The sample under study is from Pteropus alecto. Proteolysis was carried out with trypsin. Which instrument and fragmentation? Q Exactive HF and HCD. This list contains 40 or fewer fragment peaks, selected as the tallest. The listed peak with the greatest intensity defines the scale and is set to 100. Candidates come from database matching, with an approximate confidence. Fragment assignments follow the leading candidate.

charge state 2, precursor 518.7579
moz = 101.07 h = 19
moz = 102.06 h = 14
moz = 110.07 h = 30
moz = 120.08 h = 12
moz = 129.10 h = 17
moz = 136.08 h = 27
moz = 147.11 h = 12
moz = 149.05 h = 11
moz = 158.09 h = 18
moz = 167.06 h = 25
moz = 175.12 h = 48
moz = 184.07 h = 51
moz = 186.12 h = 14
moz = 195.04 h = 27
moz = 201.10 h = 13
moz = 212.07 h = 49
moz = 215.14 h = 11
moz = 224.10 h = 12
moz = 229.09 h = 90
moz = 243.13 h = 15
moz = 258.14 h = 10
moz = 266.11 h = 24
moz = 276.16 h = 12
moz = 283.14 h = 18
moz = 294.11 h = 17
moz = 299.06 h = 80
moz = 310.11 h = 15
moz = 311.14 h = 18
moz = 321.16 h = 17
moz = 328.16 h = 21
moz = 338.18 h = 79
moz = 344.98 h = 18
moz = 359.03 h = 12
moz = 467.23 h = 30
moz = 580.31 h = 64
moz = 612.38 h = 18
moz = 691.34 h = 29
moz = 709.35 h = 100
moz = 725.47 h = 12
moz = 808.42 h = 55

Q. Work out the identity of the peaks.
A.
m/z 175.12: y1 +R
m/z 338.18: y2 +Y
m/z 467.23: y3 +E
m/z 580.31: y4 +I
m/z 709.35: y5 +E
m/z 808.42: y6 +V
m/z 229.09: b2 +NN
m/z 328.16: b3 +V
m/z 158.09: y1-NH3
m/z 321.16: y2-NH3
m/z 691.34: y5-H2O
m/z 212.07: b2-NH3
m/z 311.14: b3-NH3
m/z 201.10: a2
m/z 215.14: int EI-CO
m/z 243.13: int EI
m/z 102.06: immonium E
m/z 136.08: immonium Y

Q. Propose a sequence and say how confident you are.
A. NNVEIEYR (confidence 0.99)

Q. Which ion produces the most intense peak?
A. The ion y5 accounts for m/z 709.35: the last 5 residues (EIEYR), charge 1+.

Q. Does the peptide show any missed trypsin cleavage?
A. No.